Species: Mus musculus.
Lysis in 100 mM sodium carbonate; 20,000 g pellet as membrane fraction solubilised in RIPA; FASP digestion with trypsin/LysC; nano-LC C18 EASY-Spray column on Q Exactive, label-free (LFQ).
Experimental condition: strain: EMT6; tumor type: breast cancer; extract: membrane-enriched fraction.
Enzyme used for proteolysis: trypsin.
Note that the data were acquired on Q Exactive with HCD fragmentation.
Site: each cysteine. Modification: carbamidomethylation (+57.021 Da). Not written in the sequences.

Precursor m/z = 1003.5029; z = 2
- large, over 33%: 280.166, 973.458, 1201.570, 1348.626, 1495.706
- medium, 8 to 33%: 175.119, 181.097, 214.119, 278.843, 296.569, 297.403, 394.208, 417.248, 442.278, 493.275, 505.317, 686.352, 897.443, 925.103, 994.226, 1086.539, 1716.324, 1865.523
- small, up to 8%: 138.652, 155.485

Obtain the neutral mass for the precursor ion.
Using (m/z − 1.00728) × 2, the mass is 2004.991 Da.

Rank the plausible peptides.
VNPTVFFDITADDEPLGR
Reliability: 99%
Competing matches: none

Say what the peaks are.
175.119  y1
214.119  b2
394.208  b4-H2O
442.278  y4
493.275  b5-H2O
686.352  y6
973.458  y9
1086.539  y10
1201.570  y11
1348.626  y12
1495.706  y13